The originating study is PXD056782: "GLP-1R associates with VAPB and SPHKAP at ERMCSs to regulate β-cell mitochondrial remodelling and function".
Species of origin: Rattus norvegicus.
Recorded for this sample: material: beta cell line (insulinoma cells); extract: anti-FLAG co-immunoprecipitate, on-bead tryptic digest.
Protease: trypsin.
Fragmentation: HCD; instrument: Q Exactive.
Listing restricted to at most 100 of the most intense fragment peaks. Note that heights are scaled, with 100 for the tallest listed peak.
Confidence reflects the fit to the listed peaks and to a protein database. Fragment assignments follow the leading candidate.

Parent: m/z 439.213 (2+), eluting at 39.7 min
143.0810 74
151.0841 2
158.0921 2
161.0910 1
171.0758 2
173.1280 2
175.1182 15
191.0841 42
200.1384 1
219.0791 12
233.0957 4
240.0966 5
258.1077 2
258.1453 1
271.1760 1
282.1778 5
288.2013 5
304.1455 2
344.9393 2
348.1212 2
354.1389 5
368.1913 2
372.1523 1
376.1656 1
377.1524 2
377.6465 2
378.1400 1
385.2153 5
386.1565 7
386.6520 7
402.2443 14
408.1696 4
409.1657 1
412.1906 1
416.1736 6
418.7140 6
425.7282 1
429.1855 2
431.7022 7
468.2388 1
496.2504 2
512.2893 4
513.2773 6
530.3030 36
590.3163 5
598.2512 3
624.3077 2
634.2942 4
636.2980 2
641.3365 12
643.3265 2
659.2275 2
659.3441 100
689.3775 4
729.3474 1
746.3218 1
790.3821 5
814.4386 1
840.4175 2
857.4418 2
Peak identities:
y1 +R 175.1182
y2 +L 288.2013
y3 +N 402.2443
y4 +Q 530.3030
y5 +E 659.3441
y6 +M 790.3821
b2 +SM 219.0791
b3 +E 348.1212
y1-NH3 158.0921
y2-NH3 271.1760
y3-NH3 385.2153
y4-H2O 512.2893
y4-NH3 513.2773
y5-H2O 641.3365
a2 191.0841
internal-EQ-H2O 240.0966
internal-EQ 258.1077
internal-EQN-H2O 354.1389
internal-EQN 372.1523
Peptide: SMEQNLR 99%
Modifications: none
Formula: C34H60N12O13S
Theoretical neutral mass: 876.4124 Da
Intensity explained: 60%
Cleavages seen: 6 of 6